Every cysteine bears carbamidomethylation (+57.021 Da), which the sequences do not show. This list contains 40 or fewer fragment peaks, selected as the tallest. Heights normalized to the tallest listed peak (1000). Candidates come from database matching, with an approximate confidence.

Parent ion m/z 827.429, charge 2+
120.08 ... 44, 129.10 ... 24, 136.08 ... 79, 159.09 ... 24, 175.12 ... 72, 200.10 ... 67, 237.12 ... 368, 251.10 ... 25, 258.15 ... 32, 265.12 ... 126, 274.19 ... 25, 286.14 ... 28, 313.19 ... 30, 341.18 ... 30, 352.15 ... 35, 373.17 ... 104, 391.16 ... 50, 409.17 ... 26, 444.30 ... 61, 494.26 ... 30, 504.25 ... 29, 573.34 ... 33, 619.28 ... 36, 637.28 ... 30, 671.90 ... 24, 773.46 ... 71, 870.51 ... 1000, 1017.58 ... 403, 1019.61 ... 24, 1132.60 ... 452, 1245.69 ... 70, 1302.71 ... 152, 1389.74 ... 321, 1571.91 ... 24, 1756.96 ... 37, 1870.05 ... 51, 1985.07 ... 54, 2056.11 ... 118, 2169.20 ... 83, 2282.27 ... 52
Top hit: TYSGLDFPSLEAVVR (0.99)
Modifications: none | Chemical formula: C75H116N18O24 | Matched intensity: 85% | Bonds covered: 11 of 14 | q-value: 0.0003 | Measured neutral mass: 1652.843 Da
Peak annotations: 120.08 = Imm-F | 136.08 = Imm-Y | 175.12 = y1 | 237.12 = a2 | 251.10 = internal YS | 258.15 = internal SGL | 265.12 = b2 | 274.19 = y2 | 286.14 = internal GLD | 352.15 = b3 | 373.17 = internal SGLD | 391.16 = b4-18 | 409.17 = b4 | 444.30 = y4 | 504.25 = b5-18 | 573.34 = y5 | 619.28 = b6-18 | 637.28 = b6 | 773.46 = y7 | 870.51 = y8 | 1017.58 = y9 | 1132.60 = y10 | 1245.69 = y11 | 1302.71 = y12 | 1389.74 = y13

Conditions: The sample material stems from Enterobacter cloacae. Conditions of this sample: strain: ATCC 23355; material: cell lysate; extract: streptavidin enrichment of click-labelled proteins. The protease used was trypsin. Recorded on Q Exactive Plus. The peak lists were processed by MaxQuant, which moves fragments of known charge to their 1+ m/z.